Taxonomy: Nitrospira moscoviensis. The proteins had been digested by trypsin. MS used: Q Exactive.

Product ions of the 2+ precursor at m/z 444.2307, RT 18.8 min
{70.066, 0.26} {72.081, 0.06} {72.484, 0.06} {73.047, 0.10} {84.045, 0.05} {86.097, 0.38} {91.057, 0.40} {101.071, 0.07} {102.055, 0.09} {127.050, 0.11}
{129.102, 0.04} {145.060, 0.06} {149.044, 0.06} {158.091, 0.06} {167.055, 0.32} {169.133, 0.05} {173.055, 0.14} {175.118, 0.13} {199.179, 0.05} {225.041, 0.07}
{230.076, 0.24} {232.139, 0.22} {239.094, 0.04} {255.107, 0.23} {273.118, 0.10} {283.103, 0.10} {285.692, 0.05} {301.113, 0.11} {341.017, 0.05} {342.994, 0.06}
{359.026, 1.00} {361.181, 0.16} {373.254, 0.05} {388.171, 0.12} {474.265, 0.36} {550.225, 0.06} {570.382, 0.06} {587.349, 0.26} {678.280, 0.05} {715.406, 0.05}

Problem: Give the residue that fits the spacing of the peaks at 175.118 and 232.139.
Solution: Between the peaks lies a gap of 57.021, matching glycine (G), for which the residue mass is 57.021.

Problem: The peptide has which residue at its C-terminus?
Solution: Arginine, symbol R.

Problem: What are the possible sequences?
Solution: GN(+0.98)GAIIEGR - confident

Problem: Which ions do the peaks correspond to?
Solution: 175.118 y1+; 232.139 y2+; 361.181 y3+; 474.265 y4+; 587.349 y5+; 715.406 y7+; 173.055 b2+; 230.076 b3+; 301.113 b4+; 158.091 y1-NH3+; 283.103 b4-H2O+; 145.060 a2+; 273.118 a4+; 84.045 imm. E-H2O; 86.097 imm. L/I; 102.055 imm. E

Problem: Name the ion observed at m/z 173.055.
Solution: The peak at m/z 173.055 is the ion b2+, which here means the first 2 residues (GN), charge 1+.